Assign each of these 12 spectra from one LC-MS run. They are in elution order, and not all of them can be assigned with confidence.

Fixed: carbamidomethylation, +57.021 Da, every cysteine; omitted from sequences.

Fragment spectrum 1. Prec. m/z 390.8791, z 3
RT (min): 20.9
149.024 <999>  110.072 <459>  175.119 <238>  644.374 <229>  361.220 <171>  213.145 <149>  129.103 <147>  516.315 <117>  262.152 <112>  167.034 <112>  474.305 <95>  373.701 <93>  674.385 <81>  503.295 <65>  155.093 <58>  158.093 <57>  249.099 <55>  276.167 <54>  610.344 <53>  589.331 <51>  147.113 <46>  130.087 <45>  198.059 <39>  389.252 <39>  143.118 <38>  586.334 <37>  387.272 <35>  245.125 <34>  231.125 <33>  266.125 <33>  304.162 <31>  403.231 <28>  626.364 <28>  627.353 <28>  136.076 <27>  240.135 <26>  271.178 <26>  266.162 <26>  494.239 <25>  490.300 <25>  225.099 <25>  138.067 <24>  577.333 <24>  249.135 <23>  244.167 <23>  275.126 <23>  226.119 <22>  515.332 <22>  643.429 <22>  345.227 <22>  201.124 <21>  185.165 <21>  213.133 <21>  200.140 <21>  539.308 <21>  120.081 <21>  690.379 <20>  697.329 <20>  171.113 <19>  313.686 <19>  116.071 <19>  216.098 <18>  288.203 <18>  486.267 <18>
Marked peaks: {"y1": 175.119, "y2": 262.152, "y3": 361.220, "y4": 474.305, "y5": 589.331, "y6": 690.379, "b2": 266.162, "b6": 697.329, "y1-NH3": 158.093, "y2-NH3": 245.125, "b2-NH3": 249.135, "imm. H": 110.072}
Putative peptide: KHSQTDLVSR
Confidence: confident, 99%
Modifications: none
Precursor error: +0.2 ppm

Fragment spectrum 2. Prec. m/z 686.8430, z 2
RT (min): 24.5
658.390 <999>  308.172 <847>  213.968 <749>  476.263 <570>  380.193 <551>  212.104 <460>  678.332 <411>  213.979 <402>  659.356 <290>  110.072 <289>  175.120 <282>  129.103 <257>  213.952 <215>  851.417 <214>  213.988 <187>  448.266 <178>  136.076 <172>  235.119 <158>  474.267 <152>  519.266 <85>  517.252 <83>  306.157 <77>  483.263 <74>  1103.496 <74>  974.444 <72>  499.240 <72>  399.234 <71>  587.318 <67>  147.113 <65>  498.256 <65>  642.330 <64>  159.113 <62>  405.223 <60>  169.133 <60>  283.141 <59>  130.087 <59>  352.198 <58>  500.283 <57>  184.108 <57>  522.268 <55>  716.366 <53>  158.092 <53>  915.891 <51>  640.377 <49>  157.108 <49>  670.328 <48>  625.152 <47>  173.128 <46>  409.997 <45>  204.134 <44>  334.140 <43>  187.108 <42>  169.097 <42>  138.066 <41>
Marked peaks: {"y1": 175.120, "y4": 522.268, "y8": 974.444, "y9": 1103.496, "b3": 399.234, "b7": 851.417, "y1-H2O": 157.108, "y1-NH3": 158.092, "prec-NH3^2": 678.332, "imm. H": 110.072, "imm. Y": 136.076}
Putative peptide: RIESPMHPYSR
Confidence: fairly confident, 90%
Modifications: none
Precursor error: -0.2 ppm

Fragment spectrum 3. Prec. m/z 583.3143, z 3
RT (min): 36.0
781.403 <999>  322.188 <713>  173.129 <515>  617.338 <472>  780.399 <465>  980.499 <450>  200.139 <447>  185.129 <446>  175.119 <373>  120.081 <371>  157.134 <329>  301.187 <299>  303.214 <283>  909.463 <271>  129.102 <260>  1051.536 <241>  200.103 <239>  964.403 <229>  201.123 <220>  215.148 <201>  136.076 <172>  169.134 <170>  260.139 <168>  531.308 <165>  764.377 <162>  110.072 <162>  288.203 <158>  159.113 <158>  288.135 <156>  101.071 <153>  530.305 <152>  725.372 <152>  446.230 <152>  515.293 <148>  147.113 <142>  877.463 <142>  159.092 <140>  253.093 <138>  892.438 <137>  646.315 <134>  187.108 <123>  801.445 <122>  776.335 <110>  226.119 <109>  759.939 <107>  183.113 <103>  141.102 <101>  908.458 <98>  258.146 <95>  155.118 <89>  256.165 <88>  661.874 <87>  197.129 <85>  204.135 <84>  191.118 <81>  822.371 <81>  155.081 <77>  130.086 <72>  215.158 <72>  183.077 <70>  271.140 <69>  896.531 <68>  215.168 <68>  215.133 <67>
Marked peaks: {"y1": 175.119, "y2": 303.214, "y4": 515.293, "b2": 187.108, "a2": 159.113}
Putative peptide: SVLPPDGNGSPVLPDKR
Confidence: fairly confident, 90%
Modifications: none
Precursor error: -3.1 ppm

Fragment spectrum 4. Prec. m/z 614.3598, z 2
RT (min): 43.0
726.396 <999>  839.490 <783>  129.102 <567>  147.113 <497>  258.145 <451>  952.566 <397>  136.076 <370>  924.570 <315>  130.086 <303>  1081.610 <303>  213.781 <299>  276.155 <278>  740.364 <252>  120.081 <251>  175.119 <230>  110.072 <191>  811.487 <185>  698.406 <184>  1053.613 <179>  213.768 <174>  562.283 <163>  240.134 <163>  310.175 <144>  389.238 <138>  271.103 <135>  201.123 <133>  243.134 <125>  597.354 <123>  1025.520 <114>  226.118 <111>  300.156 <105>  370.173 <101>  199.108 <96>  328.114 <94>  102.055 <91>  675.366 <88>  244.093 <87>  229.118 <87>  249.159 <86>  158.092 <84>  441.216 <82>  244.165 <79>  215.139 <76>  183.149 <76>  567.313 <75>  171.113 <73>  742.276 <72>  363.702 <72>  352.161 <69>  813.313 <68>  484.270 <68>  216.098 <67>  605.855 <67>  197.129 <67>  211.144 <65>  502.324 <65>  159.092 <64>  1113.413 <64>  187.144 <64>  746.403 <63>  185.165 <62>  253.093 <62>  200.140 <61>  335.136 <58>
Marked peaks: {"y1": 147.113, "y2": 276.155, "y3": 389.238, "y4": 502.324, "b4": 484.270, "b5": 597.354, "b6": 726.396, "b6^2": 363.702, "b8": 952.566, "b9": 1081.610, "y1-H2O": 129.102, "y1-NH3": 130.086, "y2-H2O": 258.145, "a6": 698.406, "a8": 924.570, "a9": 1053.613, "internal-IE-CO": 215.139, "internal-IE": 243.134, "imm. E": 102.055}
Putative peptide: RPMVIEIIEK
Confidence: confident, 99%
Modifications: none
Precursor error: -0.5 ppm

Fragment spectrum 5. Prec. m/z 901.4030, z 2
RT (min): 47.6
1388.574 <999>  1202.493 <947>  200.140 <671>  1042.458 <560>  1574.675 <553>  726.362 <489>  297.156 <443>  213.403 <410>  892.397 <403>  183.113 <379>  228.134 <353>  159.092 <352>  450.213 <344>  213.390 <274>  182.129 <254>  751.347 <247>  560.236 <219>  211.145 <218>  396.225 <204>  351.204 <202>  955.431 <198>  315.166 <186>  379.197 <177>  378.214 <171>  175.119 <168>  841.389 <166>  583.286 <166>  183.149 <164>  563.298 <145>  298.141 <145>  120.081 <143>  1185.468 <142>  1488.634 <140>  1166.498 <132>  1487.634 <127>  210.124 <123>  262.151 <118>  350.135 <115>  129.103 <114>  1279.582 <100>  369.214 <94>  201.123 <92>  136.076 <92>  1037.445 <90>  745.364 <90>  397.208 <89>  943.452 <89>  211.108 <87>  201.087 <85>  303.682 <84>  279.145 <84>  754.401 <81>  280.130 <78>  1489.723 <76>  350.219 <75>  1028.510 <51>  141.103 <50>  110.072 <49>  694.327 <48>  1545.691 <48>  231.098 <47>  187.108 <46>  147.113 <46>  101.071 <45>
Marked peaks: {"y1": 175.119, "y2": 262.151, "y4": 450.213, "y5": 563.298, "y6": 726.362, "y7": 841.389, "y8": 955.431, "y9": 1042.458, "y10": 1202.493, "y11": 1388.574, "y12": 1487.634, "y13": 1574.675, "b2": 228.134, "b3": 315.166, "y10-NH3": 1185.468, "b2-H2O": 210.124, "b2-NH3": 211.108, "b3-H2O": 297.156, "b3-NH3": 298.141, "b4-H2O": 396.225, "b4-NH3": 397.208, "b5-NH3": 583.286, "a1": 101.071, "a2": 200.140, "prec-H2O^2": 892.397, "internal-VS": 187.108, "imm. Y": 136.076, "imm. W": 159.092, "y12 13C": 1488.634}
Putative peptide: QVSVWCSNDYLGMSR
Confidence: confident, 99%
Modifications: only the fixed ones
Precursor error: -0.5 ppm

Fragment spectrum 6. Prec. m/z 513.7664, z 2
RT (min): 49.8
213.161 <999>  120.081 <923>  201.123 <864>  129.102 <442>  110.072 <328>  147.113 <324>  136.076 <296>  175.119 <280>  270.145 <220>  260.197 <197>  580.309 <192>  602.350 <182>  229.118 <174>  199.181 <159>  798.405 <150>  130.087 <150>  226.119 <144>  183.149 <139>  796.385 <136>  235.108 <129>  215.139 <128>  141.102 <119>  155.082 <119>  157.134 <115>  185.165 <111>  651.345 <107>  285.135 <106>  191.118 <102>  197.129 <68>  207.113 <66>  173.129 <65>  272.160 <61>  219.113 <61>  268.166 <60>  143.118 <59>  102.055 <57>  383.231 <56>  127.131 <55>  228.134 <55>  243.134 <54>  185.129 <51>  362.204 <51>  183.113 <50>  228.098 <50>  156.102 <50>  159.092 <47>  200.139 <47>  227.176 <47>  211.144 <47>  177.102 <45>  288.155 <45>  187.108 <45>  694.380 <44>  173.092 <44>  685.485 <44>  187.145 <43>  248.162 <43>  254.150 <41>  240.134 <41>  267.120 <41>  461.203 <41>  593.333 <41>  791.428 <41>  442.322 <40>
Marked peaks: {"y1": 147.113, "y2": 248.162, "y3": 362.204, "y5": 580.309, "y6": 651.345, "b2": 229.118, "y1-H2O": 129.102, "y1-NH3": 130.087, "a2": 201.123, "imm. F": 120.081}
Putative peptide: DIFAAFNTK
Confidence: confident, 99%
Modifications: none
Precursor error: +0.0 ppm

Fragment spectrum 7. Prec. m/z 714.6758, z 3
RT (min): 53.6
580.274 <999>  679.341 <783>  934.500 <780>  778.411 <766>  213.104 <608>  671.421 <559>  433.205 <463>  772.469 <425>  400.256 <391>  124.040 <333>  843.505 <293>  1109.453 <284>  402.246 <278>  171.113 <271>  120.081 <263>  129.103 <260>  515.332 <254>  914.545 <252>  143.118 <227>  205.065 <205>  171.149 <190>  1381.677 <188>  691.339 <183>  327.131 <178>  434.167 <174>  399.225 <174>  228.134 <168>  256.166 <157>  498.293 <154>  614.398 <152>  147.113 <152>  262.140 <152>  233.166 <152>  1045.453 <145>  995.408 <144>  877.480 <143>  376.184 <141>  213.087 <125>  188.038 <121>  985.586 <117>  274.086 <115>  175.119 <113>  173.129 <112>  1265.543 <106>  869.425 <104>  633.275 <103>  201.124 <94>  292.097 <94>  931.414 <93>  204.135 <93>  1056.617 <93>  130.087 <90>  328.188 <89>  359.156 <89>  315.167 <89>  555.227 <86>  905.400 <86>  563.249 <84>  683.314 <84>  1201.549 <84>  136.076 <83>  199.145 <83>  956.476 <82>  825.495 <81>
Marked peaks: {"y1": 147.113, "y8": 778.411, "y9": 877.480, "b9": 1265.543, "b9^2": 633.275, "y1-H2O": 129.103, "y1-NH3": 130.087, "b9-CH4SO": 1201.549, "imm. F": 120.081}
Putative peptide: [+42.0106]-FCPM[+15.9949]ICREIVKNGTGSSK
Confidence: tentative, 60%

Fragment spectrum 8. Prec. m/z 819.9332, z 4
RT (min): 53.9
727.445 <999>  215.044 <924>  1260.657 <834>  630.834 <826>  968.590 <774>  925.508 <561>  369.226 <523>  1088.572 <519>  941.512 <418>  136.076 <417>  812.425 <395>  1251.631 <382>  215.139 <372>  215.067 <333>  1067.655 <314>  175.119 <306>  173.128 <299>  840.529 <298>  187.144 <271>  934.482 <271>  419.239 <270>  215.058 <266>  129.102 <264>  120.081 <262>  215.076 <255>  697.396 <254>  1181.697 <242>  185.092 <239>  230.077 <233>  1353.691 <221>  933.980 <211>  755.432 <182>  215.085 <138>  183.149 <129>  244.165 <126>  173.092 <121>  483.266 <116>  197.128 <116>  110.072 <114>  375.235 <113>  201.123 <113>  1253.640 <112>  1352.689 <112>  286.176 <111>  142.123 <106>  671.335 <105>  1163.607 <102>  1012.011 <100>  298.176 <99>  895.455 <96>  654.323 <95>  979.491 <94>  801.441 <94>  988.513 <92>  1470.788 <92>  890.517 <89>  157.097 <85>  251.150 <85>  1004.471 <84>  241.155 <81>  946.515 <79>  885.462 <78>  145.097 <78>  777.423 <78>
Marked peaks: {"y1": 175.119, "y3": 419.239, "y6": 777.423, "y7": 890.517, "y10": 1163.607, "y11": 1260.657, "y11^2": 630.834, "y13": 1470.788, "y17^2": 941.512, "b2": 215.139, "y9-H2O": 1088.572, "b2-H2O": 197.128, "b3-H2O": 298.176, "b17-NH3^2": 895.455, "a2": 187.144, "imm. H": 110.072, "imm. F": 120.081}
Putative peptide: LTTTSGVQDELHLPLNSPLPGSELTKEPFR
Confidence: fairly confident, 90%
Modifications: none
Precursor error: -0.0 ppm

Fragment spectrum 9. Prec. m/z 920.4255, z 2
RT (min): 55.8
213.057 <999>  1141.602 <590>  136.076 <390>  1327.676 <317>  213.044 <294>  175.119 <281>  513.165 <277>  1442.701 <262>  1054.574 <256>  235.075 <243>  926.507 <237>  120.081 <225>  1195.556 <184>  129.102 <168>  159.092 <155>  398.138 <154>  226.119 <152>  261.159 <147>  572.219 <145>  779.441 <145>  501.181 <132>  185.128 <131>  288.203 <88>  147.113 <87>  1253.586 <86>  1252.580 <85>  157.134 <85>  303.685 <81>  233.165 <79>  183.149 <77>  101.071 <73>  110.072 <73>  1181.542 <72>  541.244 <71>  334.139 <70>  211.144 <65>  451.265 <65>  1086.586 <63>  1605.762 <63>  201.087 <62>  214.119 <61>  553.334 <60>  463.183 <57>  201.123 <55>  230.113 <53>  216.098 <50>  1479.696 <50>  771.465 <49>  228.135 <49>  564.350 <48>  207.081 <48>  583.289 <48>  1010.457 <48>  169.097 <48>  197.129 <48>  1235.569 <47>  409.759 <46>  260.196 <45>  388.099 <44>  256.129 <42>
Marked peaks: {"y1": 175.119, "y2": 288.203, "y3": 451.265, "y4": 564.350, "y6": 779.441, "y7": 926.507, "y8": 1054.574, "y9": 1141.602, "y10": 1327.676, "y11": 1442.701, "y12": 1605.762, "b2": 235.075, "b3": 398.138, "b4": 513.165, "b3-CH4SO": 334.139, "a2": 207.081, "internal-SQ": 216.098, "imm. Q": 101.071, "imm. F": 120.081, "imm. Y": 136.076, "imm. W": 159.092}
Putative peptide: M[+15.9949]SYDWSQFNTLYLR
Confidence: confident, 99%
Modifications: oxidation on M1
Precursor error: +3.6 ppm

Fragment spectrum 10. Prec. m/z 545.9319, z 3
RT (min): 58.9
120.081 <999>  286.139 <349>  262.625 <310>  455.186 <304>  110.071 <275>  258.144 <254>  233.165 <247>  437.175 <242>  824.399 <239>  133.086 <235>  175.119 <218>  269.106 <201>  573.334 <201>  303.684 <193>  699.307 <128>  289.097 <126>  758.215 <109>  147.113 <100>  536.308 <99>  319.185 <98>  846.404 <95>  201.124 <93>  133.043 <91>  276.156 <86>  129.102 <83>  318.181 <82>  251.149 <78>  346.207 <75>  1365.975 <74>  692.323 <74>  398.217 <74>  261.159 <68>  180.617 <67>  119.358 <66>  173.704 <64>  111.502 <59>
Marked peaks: {"y1": 147.113, "y2": 276.156, "y4": 536.308, "y6": 824.399, "b2": 269.106, "b3": 455.186, "b5": 699.307, "y1-H2O": 129.102, "y2-H2O": 258.144, "b3-H2O": 437.175, "internal-FI-CO": 233.165, "internal-FI": 261.159, "internal-CQ": 289.097, "imm. H": 110.071, "imm. F": 120.081, "imm. C(cam)": 133.043}
Putative peptide: HMWPFICQFIEK
Confidence: confident, 99%
Modifications: only the fixed ones
Precursor error: +0.1 ppm

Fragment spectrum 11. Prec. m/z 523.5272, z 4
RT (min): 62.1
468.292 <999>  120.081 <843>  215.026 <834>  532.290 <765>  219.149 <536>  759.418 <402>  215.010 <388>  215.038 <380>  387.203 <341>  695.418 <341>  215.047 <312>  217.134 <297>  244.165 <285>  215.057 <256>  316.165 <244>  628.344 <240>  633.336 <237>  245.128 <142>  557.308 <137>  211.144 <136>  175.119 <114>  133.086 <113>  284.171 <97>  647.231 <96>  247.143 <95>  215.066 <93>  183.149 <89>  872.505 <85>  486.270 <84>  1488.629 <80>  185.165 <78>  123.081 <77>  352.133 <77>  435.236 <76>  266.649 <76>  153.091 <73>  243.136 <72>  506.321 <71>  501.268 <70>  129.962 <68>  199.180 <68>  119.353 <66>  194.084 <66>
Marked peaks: {"y1": 175.119, "y3": 435.236, "y4": 532.290, "y4^2": 266.649, "y6": 759.418, "y7": 872.505, "b2": 247.143, "b6": 633.336, "y4-CH4SO": 468.292, "y5-NH3": 628.344, "y6-CH4SO": 695.418, "a2": 219.149, "internal-PFA": 316.165, "internal-PFAA": 387.203, "internal-PFAAV": 486.270, "internal-PFAAVA": 557.308, "imm. F": 120.081}
Putative peptide: FVPFAAVAAANCINIPLM[+15.9949]R
Confidence: fairly confident, 90%
Modifications: oxidation on M18
Precursor error: -0.4 ppm

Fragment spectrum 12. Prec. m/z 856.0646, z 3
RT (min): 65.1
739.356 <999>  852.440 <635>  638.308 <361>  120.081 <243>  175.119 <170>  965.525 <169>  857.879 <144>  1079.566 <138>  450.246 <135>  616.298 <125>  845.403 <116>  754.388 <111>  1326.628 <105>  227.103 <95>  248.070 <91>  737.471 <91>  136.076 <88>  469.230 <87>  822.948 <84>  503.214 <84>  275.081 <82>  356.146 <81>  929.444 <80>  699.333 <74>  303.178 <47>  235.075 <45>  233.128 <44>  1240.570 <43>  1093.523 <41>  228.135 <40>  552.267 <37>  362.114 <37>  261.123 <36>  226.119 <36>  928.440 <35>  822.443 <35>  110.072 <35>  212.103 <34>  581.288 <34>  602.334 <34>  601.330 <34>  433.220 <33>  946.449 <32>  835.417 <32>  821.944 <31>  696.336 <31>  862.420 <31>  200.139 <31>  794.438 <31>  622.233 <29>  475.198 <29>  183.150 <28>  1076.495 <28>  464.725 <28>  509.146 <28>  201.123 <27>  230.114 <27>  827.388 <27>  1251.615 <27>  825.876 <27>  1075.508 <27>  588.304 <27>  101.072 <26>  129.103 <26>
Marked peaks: {"y1": 175.119, "y2": 303.178, "y3": 450.246, "y4": 581.288, "y5": 638.308, "y6": 739.356, "y7": 852.440, "y8": 965.525, "y9": 1079.566, "y11": 1326.628, "b4": 503.214, "b5": 616.298, "b7": 845.403, "b8": 946.449, "b9": 1093.523, "y3-NH3": 433.220, "y7-NH3": 835.417, "b6-H2O": 699.333, "b7-H2O": 827.388, "b8-H2O": 928.440, "b9-H2O": 1075.508, "b9-NH3": 1076.495, "a5": 588.304, "internal-NL-CO": 200.139, "internal-TQ-H2O": 212.103, "internal-PE": 227.103, "internal-NL": 228.135, "internal-TQ": 230.114, "internal-M[+15.9949]S": 235.075, "internal-SC": 248.070, "internal-CN": 275.081, "internal-PEE": 356.146, "internal-SCN": 362.114, "internal-PEEL": 469.230, "internal-SCNL": 475.198, "internal-M[+15.9949]SCN": 509.146, "imm. Q": 101.072, "imm. F": 120.081}
Putative peptide: FPEELTQTFM[+15.9949]SCNLITGMFQR
Confidence: confident, 99%
Modifications: oxidation on M10
Precursor error: +0.7 ppm

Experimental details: Sample details: material: SDS-PAGE gel band of immunoprecipitate; treatment: immunoprecipitation with monoclonal antibody; extract: antibody pull-down, in-gel digest. Protein digestion was performed with trypsin. How were the ions fragmented? By HCD.